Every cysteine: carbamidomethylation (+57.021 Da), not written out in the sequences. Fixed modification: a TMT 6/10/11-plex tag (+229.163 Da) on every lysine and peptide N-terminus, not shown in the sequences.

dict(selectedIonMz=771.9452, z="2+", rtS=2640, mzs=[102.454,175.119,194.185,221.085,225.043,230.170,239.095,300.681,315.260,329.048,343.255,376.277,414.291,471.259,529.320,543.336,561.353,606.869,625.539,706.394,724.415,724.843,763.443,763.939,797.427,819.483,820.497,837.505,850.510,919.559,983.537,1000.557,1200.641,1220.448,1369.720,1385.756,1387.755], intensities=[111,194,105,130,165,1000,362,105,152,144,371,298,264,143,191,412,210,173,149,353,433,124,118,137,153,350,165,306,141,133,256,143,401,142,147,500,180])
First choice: LAEYLYANK
Confidence: very high, 99%
Chemical formula: C67[13C]8H117N13[15N]2O19
Calculated monoisotopic mass: 1541.8859 Da
Precursor error: -6.5 ppm
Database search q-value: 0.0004
Protein's organism: Mus musculus
Observed mass: 1541.876 Da
Residues whose order the peaks leave open: A7-N8
Ions assigned: intact tag at 230.170, a1 at 315.260, b1 at 343.255, y1 at 376.277, b2 at 414.291, b3 at 543.336, y3 at 561.353, b4 at 706.394, y4 at 724.415, parent-NH3^2+ at 763.443, parent-NH3^2+ 13C at 763.939, b5 at 819.483, y5 at 837.505, y6-NH3 at 983.537, y6 at 1000.557, y8 at 1200.641

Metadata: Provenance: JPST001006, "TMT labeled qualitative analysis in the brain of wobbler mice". The biological source of the sample is Mus musculus. The protease used was trypsin. The mass spectrometer used for acquisition was Q Exactive.